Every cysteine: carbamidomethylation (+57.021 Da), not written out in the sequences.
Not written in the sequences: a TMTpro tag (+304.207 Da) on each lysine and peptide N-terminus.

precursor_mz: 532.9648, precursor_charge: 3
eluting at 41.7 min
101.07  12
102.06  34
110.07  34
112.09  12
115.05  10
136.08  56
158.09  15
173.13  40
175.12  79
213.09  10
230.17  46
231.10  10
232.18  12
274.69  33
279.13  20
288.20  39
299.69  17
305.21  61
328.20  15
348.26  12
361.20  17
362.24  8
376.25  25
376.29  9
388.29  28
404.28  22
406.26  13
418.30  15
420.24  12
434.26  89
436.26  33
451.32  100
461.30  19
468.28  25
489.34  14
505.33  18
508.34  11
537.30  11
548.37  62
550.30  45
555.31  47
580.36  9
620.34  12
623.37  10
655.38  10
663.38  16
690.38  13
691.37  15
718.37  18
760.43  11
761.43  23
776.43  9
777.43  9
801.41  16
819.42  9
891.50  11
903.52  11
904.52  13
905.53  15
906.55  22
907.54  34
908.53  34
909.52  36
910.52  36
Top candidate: YSYTETPK
ID confidence: 99%
Next best: none
Modifications: only the fixed ones; Share of listed intensity explained: 32%; Precursor neutral mass: 1595.873 Da; Residues whose order the peaks leave open: E5-T6
Peak assignments:
451.32  y1
548.37  y2
305.21  whole tag
136.08  immonium Y
555.31  b2
102.06  immonium E
274.69  y2++
468.28  b1
761.43  y4-NH3
718.37  b3
801.41  b4-H2O
690.38  a3
537.30  b2-H2O
819.42  b4

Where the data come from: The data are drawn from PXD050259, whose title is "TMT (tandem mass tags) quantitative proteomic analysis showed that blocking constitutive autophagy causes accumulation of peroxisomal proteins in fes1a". Organism of origin: Arabidopsis thaliana. The sample: material: seedlings; medium: MS solid medium. Proteolysis: trypsin. Spectra were recorded on Q Exactive HF using HCD fragmentation.